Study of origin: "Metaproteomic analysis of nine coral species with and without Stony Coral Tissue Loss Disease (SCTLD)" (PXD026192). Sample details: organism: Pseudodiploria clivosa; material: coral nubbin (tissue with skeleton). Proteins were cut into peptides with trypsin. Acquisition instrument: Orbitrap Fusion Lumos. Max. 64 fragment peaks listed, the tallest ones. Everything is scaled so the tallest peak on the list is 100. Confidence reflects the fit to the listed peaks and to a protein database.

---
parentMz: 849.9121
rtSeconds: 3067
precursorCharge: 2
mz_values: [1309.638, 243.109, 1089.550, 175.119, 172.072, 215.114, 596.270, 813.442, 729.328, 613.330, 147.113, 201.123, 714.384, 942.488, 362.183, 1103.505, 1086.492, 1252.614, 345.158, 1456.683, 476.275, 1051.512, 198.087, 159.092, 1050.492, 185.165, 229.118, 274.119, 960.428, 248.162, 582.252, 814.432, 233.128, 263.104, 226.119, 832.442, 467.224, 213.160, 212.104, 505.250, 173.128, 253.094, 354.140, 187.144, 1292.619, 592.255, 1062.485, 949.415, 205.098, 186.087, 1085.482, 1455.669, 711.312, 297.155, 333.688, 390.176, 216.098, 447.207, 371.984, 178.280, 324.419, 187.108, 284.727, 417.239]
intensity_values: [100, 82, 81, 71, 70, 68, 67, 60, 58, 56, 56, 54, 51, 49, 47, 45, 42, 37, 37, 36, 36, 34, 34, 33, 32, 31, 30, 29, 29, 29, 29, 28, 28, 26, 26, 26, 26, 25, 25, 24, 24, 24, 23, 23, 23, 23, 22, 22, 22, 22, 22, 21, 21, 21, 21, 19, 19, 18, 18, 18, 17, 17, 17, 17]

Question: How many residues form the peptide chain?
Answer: 16 residues.

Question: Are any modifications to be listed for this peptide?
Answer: No, there is none to report.

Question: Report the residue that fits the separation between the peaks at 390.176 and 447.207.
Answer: Measured gap 57.031 versus residue mass 57.021: a match to glycine (G).

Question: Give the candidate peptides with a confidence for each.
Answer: GGGAFGYFEVTHDITK (99%)

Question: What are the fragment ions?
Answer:
y1 147.113
b3 172.072
int GGA 186.087
a4 215.114
b4 243.109
y2 248.162
int THD 354.140
a5 362.183
b5 390.176
b6 447.207
int EVTH 467.224
y4 476.275
b7-H2O 592.255
y5 613.330
y6 714.384
y7 813.442
y8 942.488
b11 1086.492
y9 1089.550
y10 1252.614
y11-NH3 1292.619
y11 1309.638
y12 1456.683